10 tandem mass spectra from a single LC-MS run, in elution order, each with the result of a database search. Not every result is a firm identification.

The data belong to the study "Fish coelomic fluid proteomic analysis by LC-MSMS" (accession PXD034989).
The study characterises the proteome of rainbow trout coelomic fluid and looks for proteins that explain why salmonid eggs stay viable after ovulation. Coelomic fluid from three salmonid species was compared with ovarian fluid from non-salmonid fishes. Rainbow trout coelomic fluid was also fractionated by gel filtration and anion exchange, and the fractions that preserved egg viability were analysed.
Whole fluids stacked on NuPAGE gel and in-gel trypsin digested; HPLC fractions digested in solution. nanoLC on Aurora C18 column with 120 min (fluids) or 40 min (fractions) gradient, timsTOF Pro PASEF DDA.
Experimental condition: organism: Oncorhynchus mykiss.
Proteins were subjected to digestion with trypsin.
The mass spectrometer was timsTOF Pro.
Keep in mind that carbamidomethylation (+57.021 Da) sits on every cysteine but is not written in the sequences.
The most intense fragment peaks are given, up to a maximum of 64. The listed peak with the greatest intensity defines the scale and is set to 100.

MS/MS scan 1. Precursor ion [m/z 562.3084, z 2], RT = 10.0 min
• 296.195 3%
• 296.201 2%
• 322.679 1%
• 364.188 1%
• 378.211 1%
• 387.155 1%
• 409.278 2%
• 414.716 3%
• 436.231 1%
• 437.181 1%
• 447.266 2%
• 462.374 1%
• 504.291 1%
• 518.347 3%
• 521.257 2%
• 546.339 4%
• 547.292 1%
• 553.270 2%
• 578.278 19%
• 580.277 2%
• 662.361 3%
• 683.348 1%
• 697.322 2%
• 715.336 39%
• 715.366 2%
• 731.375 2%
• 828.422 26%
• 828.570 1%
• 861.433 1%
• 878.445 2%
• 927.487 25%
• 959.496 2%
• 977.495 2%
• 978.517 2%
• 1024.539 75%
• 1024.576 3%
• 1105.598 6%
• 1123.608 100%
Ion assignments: [(521.257, "y5"), (578.278, "y6 +G"), (715.336, "y7 +H"), (828.422, "y8 +L"), (414.716, "y8^2"), (927.487, "y9 +V"), (1024.539, "y10 +P"), (296.195, "b3 +VPV"), (409.278, "b4 +L"), (546.339, "b5 +H"), (977.495, "b10"), (697.322, "y7-H2O"), (959.496, "b10-H2O"), (518.347, "a5"), (1123.608, "p"), (504.291, "internal-PVLHG")]
Call: VPVLHGSASEK (confidence 0.99)
Mods: none
Matched intensity: 89%
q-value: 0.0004
Order taken from the database: S7-E10

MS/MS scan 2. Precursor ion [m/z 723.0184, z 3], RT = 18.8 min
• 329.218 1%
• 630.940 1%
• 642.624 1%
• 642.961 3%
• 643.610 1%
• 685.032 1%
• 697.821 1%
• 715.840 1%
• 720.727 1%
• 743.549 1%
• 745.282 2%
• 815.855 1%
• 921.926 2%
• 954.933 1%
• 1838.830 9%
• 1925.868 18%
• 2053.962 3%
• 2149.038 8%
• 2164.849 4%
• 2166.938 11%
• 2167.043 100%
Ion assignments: [(1838.830, "y16"), (1925.868, "y17 +S"), (642.624, "y17^3"), (2053.962, "y18 +K"), (329.218, "b3 +LKS"), (715.840, "b13^2"), (954.933, "y17-NH3^2"), (2167.043, "p"), (642.961, "y17^3+i")]
Call: LKSPICSSNAEQDDHQLPK (confidence 0.60); else something else (confidence 0.40)

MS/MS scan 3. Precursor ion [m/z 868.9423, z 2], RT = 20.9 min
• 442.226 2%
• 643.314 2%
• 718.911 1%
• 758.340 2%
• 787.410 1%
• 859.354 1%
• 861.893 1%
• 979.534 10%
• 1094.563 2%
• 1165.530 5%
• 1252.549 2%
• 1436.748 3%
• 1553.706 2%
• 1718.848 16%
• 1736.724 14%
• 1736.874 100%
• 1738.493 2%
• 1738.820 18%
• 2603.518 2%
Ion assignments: [(979.534, "y8"), (1094.563, "y9 +D"), (1436.748, "y12 +TLQ"), (787.410, "y13^2 +H"), (643.314, "b5"), (758.340, "b6 +D"), (1736.874, "p")]
Call: YHTLQDPQLHDTLR (confidence 0.90)
Mods: none
Matched intensity: 64%
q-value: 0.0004
Order taken from the database: T3-Q5, P7-R14

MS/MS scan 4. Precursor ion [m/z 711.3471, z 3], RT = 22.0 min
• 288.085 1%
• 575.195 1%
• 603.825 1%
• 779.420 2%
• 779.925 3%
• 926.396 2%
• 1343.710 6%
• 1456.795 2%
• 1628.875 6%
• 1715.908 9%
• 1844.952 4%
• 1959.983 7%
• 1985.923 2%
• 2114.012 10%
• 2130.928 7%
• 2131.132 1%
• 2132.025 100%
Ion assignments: [(603.825, "y11^2"), (1343.710, "y12 +H"), (1456.795, "y13 +I"), (779.420, "y14^2 +T"), (1628.875, "y15 +A"), (1715.908, "y16 +S"), (1844.952, "y17 +E"), (1959.983, "y18 +D"), (288.085, "b3 +GDD"), (575.195, "b6 +ESA"), (926.396, "b9 +TIH"), (1985.923, "b19"), (2132.025, "p"), (779.925, "y14^2+i")]
Call: GDDESATIHGLRPGSEYTVK (confidence 0.90)
Mods: none
Matched intensity: 89%
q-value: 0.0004
Order taken from the database: G1-D2, G10-V19

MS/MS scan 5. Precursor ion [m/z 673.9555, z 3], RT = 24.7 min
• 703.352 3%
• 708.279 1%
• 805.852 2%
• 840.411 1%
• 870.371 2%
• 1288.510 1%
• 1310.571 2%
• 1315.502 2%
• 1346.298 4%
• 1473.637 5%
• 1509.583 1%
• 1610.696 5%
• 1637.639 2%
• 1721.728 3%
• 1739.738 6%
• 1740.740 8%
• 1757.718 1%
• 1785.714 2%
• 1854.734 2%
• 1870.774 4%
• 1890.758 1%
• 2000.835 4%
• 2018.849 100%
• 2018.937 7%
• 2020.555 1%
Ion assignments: [(703.352, "y6"), (840.411, "y7 +H"), (1310.571, "y10 +YCF"), (1473.637, "y11 +Y"), (1610.696, "y12 +H"), (805.852, "y12^2")]
Call: YMDHYYCFHGHQFSK (confidence 0.90)
Mods: only the fixed ones
Matched intensity: 11%
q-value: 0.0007
Order taken from the database: Y1-D3, Y6-F8, G10-K15

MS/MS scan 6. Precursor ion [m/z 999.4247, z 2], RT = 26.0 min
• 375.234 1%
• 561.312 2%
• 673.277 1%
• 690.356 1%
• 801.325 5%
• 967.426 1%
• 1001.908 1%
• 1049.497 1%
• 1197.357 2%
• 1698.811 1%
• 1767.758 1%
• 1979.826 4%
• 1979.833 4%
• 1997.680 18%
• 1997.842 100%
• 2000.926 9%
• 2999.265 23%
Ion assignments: [(375.234, "y3 +SLR"), (561.312, "y4 +W"), (690.356, "y5 +E"), (1049.497, "y8 +TEE"), (1767.758, "y15"), (673.277, "b7"), (967.426, "p-CH4SO^2"), (1997.842, "p")]
Call: ETGEAGQEM[Oxidation]TEEEWSLR (confidence 0.90)
Mods: oxidation on M9
Matched intensity: 62%
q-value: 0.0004
Order taken from the database: E1-T2, G3-Q7, E8-M9, T10-E12, S15-R17

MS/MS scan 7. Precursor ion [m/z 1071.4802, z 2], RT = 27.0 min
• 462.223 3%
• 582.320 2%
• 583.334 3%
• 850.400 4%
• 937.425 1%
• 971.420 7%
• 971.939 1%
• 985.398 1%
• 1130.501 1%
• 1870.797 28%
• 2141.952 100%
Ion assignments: [(462.223, "y4"), (850.400, "y7 +PYQ"), (1870.797, "y17"), (971.420, "y18^2 +A"), (582.320, "b7"), (2141.952, "p")]
Call: SLAPGGVDTEDSYPYQAEDK (confidence 0.90)
Mods: none
Matched intensity: 95%
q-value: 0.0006
Order taken from the database: S1-L2, P4-V7, D8-Y13, P14-Q16, A17-K20

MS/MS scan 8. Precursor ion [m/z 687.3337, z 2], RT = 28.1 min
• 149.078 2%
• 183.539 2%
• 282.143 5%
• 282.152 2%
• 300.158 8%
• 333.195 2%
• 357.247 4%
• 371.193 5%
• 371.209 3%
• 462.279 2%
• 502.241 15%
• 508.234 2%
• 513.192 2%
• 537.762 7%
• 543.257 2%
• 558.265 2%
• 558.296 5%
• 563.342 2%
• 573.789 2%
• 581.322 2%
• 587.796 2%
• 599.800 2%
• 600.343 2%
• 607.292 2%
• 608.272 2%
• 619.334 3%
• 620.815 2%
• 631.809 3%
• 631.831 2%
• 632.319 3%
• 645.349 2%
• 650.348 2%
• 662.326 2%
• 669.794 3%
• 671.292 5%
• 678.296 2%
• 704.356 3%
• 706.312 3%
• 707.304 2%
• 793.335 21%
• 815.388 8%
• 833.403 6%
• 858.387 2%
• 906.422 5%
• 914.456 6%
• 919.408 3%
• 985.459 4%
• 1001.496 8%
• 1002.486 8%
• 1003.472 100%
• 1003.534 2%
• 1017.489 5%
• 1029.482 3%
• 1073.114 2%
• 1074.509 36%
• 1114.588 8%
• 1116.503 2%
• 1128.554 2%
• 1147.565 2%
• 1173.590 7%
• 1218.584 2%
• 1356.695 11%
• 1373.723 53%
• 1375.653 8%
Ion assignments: [(333.195, "y2 +WK"), (706.312, "y5 +DEE"), (793.335, "y6 +S"), (906.422, "y7 +L"), (1003.472, "y8 +P"), (502.241, "y8^2"), (1074.509, "y9 +A"), (537.762, "y9^2"), (1173.590, "y10 +V"), (300.158, "b3 +EAV"), (371.193, "b4 +A"), (581.322, "b6 +PL"), (985.459, "y8-H2O"), (282.143, "b3-H2O"), (650.348, "b7-H2O"), (671.292, "internal-PLSDEE")]
Call: EAVAPLSDEEWK (confidence 0.99)
Mods: none
Matched intensity: 53%
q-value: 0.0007
Order taken from the database: E1-A2, D8-E10, W11-K12

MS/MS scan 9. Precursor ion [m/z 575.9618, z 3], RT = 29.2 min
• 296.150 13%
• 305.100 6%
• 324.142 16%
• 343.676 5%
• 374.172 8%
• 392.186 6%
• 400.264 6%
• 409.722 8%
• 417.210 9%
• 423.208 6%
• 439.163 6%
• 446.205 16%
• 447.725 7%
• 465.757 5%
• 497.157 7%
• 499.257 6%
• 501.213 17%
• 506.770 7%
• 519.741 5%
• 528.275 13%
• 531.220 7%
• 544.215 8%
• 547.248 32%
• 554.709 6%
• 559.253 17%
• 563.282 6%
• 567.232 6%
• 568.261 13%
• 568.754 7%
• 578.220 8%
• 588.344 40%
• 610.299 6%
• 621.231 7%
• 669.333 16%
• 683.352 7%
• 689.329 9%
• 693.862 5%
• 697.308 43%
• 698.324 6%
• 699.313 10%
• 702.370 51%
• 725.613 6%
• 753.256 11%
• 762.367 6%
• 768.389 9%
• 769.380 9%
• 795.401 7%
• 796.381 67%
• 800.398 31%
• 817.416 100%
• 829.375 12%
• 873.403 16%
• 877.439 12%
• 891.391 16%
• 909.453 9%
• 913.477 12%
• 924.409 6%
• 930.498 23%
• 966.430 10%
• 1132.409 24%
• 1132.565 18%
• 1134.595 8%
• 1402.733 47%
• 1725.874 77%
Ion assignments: [(400.264, "y3 +RPK"), (588.344, "y5 +ST"), (817.416, "y7 +ND"), (930.498, "y8 +I"), (465.757, "y8^2"), (1402.733, "y12"), (324.142, "b2 +HW"), (568.261, "b4 +PF"), (697.308, "b5 +E"), (796.381, "b6 +V"), (909.453, "b7 +I"), (343.676, "y6-NH3^2"), (800.398, "y7-NH3"), (913.477, "y8-NH3"), (506.770, "y9-NH3^2"), (296.150, "a2"), (1725.874, "p"), (374.172, "internal-PFE")]
Call: HWPFEVINDSTRPK (confidence 0.99)
Mods: none
Matched intensity: 51%
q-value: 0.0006
Order taken from the database: H1-W2, P3-F4, N8-D9, S10-T11, R12-K14

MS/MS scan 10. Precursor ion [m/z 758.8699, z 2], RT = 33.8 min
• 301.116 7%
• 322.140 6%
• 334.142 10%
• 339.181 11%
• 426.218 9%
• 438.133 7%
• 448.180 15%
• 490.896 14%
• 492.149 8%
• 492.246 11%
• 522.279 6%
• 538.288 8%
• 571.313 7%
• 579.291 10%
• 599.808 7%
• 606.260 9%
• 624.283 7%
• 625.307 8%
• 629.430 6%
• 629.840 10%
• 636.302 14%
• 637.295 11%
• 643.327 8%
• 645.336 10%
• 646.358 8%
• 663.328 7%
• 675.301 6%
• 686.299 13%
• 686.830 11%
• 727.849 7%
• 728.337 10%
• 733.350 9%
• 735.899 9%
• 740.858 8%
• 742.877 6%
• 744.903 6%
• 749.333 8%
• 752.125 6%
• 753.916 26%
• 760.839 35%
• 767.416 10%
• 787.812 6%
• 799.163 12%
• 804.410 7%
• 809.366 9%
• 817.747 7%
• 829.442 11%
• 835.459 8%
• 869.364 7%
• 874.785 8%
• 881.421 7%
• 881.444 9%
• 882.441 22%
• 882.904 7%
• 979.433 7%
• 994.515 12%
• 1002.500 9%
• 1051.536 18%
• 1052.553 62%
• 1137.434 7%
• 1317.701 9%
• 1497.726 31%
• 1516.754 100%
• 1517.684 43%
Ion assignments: [(538.288, "y4"), (881.444, "y7 +DDI"), (994.515, "y8 +I"), (1051.536, "y9 +G"), (599.808, "y10^2 +F"), (643.327, "y11^2 +S"), (686.830, "y12^2 +S"), (636.302, "b7"), (979.433, "b10 +DDI"), (301.116, "b4-H2O"), (448.180, "b5-H2O")]
Call: SGSSFGIDDILSYR (confidence 0.90)
Mods: none
Matched intensity: 14%
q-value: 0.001
Order taken from the database: S1-G2, D8-I10, L11-R14